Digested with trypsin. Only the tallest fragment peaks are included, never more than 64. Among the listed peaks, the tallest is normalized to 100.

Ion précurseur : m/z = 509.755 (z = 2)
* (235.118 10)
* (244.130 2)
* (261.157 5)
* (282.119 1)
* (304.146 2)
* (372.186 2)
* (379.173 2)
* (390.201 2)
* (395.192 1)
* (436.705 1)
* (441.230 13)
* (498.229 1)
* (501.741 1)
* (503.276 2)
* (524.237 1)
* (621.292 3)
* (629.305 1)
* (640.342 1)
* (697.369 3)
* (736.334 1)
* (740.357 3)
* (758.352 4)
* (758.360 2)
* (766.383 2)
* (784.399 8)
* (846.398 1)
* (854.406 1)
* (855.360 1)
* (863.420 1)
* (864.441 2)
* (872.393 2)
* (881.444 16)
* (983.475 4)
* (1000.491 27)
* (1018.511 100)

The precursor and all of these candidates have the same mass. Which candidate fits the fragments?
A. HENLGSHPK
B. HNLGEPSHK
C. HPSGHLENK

Option C.

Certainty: 0.99
Marked peaks: 1018.511 parent, 881.444 y8, 441.230 y8(2+), 235.118 b2, 784.399 y7, 261.157 y2, 697.369 y6, 621.292 PSGHLE internal, 740.357 b7-H2O, 304.146 b3-H2O, 372.186 y3-H2O, 766.383 y7-H2O, 379.173 b4, 503.276 y4, 864.441 y8-NH3, 390.201 y3, 872.393 b8, 244.130 y2-NH3, 758.360 b7, 498.229 b5-H2O, 640.342 y5, 854.406 b8-H2O, 855.360 b8-NH3, 282.119 SGH internal, 436.705 b8(2+), 863.420 y8-H2O, 629.305 b6